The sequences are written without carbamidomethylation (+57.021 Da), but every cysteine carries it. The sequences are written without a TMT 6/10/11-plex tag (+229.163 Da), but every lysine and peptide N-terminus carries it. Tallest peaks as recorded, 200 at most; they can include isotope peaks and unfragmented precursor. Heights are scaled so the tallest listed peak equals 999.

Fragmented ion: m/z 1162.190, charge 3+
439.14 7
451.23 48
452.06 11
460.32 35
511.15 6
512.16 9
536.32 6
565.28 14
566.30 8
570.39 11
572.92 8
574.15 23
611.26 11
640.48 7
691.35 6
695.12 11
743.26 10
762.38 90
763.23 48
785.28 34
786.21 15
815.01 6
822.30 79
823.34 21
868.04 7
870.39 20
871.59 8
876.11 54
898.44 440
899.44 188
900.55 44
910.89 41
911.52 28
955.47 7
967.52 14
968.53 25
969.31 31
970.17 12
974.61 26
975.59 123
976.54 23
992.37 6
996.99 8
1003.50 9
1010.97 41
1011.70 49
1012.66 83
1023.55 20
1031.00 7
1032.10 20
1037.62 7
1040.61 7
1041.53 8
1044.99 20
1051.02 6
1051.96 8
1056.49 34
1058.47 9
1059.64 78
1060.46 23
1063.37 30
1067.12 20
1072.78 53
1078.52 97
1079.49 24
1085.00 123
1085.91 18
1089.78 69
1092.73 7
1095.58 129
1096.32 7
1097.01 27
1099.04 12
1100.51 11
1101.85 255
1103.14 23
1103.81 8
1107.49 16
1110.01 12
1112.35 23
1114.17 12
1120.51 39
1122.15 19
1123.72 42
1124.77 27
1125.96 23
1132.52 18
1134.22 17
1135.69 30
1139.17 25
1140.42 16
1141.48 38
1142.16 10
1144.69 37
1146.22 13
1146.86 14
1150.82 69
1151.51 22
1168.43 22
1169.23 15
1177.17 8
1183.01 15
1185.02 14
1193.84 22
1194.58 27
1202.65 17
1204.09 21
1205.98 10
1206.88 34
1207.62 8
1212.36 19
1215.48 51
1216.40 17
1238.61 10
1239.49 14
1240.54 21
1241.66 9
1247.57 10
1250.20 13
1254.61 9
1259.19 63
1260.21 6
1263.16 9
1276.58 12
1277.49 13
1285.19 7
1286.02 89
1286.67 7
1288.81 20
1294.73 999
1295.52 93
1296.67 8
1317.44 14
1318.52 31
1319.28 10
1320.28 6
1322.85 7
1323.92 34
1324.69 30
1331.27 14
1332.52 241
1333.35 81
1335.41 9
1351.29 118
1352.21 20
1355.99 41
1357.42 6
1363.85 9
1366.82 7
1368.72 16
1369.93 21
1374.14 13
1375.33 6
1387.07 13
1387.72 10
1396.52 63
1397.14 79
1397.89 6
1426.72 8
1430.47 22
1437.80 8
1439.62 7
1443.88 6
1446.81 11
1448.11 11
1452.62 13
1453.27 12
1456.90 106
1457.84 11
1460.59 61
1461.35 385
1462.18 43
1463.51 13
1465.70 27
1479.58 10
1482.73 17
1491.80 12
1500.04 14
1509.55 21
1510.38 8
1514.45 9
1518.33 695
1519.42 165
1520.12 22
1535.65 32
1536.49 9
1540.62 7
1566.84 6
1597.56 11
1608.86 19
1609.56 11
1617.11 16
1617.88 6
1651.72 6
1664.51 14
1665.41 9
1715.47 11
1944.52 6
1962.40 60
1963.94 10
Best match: DDNPNLPPFQRPEAEAM[Oxidation]CTSFQENPTSF
Conf.: confident, 99%
Other possibilities: n/a
Modifications: oxidation on M17 | Formula: C147[13C]4H223N38[15N]O52S2 | Calculated monoisotopic mass: 3483.5550 Da | Explained intensity: 23% | Bonds covered: 16 of 27 | Source protein: Albumin (Alb, P02770) | Species: Rattus norvegicus | Peptide ends: one end was not made by the enzyme
Interpreted peaks:
| m/z | ion |
|---|---|
| 451.23 | y(4)+ |
| 452.06 | y(4)+ isotope |
| 460.32 | b(2)+ |
| 574.15 | b(3)+ |
| 762.38 | b(11)++ |
| 785.28 | b(5)+ |
| 786.21 | b(5)+ isotope |
| 822.30 | y(7)+ |
| 823.34 | y(7)+ isotope |
| 898.44 | b(6)+ |
| 899.44 | b(6)+ isotope |
| 910.89 | b(14)++ |
| 969.31 | y(8)+ |
| 970.17 | y(8)+ isotope |
| 975.59 | b(15)++ |
| 1010.97 | b(16)++ |
| 1056.49 | y(9)+ |
| 1059.64 | y(18)++ |
| 1085.00 | b(17)++ |
| 1123.72 | y(19)++ |
| 1332.52 | b(21)++ |
| 1460.59 | b(23)++ |
| 1535.65 | y(13)+ |
| 1536.49 | y(13)+ isotope |

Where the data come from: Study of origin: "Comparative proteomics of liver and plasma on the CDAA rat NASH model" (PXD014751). Species of origin: Rattus norvegicus. Experimental condition: strain: Han Wistar (RjHan:WI); time: 12 weeks on diet; diet: CDAA and CSAA animals mixed in one TMT plex. The protease used was trypsin. Instrument used: Orbitrap Fusion Lumos. Fragmentation used: CID. Fragments were measured at unit resolution, so match them within 0.5 m/z.